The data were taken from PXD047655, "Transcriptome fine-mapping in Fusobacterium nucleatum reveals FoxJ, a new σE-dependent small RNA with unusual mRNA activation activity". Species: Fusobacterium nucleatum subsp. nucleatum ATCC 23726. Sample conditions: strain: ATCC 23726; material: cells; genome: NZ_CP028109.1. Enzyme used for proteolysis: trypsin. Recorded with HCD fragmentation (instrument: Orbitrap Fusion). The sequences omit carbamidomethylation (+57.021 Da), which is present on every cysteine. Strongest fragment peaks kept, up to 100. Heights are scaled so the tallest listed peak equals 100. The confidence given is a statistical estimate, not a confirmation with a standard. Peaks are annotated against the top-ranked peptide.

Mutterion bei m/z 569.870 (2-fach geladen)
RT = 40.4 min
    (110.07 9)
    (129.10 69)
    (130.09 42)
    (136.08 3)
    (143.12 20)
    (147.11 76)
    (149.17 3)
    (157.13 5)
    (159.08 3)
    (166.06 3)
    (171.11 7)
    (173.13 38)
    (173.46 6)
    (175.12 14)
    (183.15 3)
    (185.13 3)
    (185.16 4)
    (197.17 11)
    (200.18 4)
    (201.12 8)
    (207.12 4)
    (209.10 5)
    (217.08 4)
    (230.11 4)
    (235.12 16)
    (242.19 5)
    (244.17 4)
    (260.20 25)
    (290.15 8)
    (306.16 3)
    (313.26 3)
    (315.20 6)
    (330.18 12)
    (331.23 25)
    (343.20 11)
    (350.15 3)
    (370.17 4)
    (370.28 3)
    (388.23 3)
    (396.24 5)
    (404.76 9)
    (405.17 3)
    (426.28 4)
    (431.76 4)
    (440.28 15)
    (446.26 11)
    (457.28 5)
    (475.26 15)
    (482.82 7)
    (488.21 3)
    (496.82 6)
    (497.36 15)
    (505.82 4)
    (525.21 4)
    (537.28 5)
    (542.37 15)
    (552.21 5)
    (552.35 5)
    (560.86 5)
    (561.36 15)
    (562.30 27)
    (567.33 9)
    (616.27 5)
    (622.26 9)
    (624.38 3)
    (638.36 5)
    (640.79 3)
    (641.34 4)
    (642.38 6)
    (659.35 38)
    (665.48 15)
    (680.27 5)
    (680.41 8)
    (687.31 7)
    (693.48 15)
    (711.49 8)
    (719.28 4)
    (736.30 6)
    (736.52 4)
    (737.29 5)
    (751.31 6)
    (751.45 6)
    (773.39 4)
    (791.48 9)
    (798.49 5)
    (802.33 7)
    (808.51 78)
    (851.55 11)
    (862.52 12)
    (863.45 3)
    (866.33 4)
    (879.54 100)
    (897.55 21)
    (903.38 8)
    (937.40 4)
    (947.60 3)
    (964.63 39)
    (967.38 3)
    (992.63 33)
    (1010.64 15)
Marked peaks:
- y1, 147.11
- y2, 260.20
- y3, 331.23
- y4, 446.26
- y6, 642.38
- y7, 798.49
- y8, 897.55
- y9, 1010.64
- y9^2, 505.82
- b2, 242.19
- b4, 497.36
- b6, 693.48
- b7, 808.51
- b7^2, 404.76
- b8, 879.54
- b8^2, 440.28
- b9, 992.63
- b9^2, 496.82
- y1-H2O, 129.10
- y1-NH3, 130.09
- b7-NH3, 791.48
- b7-NH3^2, 396.24
- b8-NH3, 862.52
- b8-NH3^2, 431.76
- a3, 313.26
- a6, 665.48
- a8, 851.55
- a9, 964.63
- precursor-H2O^2, 560.86
- precursor-NH3^2, 561.36
- AI-CO internal, 157.13
- AI internal, 185.13
Best hit: KIVRPVN(deam)AIK (very strong)
Mods: deamidation on N7
Bond coverage: 8 of 9
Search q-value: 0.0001
Source protein: Pyruvate synthase (nifJ, D5RD18)
Location: 649-658
Precursor neutral mass: 1137.725 Da
Order not shown by the fragments: P5-V6